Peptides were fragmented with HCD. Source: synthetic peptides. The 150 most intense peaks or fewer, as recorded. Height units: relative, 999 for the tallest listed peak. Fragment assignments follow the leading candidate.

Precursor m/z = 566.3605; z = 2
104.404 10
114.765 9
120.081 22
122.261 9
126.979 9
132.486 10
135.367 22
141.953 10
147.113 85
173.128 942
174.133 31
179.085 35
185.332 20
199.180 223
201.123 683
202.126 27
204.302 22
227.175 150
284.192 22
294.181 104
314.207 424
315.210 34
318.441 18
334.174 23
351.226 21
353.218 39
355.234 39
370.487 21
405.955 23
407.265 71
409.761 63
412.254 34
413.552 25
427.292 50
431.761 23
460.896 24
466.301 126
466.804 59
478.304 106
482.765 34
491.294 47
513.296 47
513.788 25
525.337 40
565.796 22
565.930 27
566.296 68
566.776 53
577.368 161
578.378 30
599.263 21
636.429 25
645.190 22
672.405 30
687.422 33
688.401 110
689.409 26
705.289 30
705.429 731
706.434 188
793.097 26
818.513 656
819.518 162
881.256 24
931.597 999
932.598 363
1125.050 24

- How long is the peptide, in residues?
  Residue count: 10.

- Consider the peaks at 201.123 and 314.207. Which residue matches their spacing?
  Measured gap 113.084 versus residue mass 113.084: a match to leucine or isoleucine (L/I).

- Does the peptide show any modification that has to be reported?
  None.

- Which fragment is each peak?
  147.11 [y1]; 294.18 [y2]; 407.27 [y3]; 478.30 [y4]; 577.37 [y5]; 705.43 [y6]; 353.22 [y6^2]; 818.51 [y7]; 409.76 [y7^2]; 931.60 [y8]; 466.30 [y8^2]; 201.12 [b2]; 314.21 [b3]; 427.29 [b4]; 688.40 [y6-17]; 173.13 [a2]; 199.18 [internal IL-28]; 227.18 [internal IL]; 355.23 [internal LIQ]; 412.25 [internal IQVA]; 120.08 [imm. F]; 174.13 [a2 M+1]; 202.13 [b2 M+1]; 315.21 [b3 M+1]; 466.80 [y8^2 M+1]; 689.41 [y6-17 M+1]; 706.43 [y6 M+1]; 819.52 [y7 M+1]; 932.60 [y8 M+1]

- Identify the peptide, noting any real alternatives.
  SILIQVALFK [almost certain]

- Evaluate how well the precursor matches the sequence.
  Error in ppm: +0.1 (calculated m/z 566.3604).

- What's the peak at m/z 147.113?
  m/z 147.113 = y1; the last residue (K), charge 1+.

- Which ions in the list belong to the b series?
  b2, b3 and b4.

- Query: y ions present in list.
  y1, y2, y3, y4, y5, y6, y7 and y8.